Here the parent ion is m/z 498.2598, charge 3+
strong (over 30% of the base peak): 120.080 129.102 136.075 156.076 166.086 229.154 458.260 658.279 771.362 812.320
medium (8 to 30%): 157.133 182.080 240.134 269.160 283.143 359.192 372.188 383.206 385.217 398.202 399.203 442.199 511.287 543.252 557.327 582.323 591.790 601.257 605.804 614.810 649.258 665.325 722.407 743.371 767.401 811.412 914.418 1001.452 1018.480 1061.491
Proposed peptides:
  DEREAGITEKVVF - near certain
Elemental formula: C65H105N17O23; Calculated mass: 1491.7569 Da; Error: +0.4 ppm; Share of listed intensity explained: 41%; Cleavages seen: 6 of 12; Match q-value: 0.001; Stretches of unproven order: D1-A5, T8-E9, K10-V11
Peaks accounted for: 658.279: b6 | 120.080: immonium F | 166.086: y1 | 771.362: b7 | 458.260: internal-TEKV | 1001.452: b9 | 722.407: y6 | 743.371: a7 | 614.810: b11++ | 605.804: b11-H2O++ | 601.257: b5 | 359.192: internal-TEK

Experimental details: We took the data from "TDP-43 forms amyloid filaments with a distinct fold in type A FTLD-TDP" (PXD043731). Origin (species): Homo sapiens. Peptides were produced with chymotrypsin as the protease. Run on Orbitrap Eclipse, fragmented with HCD.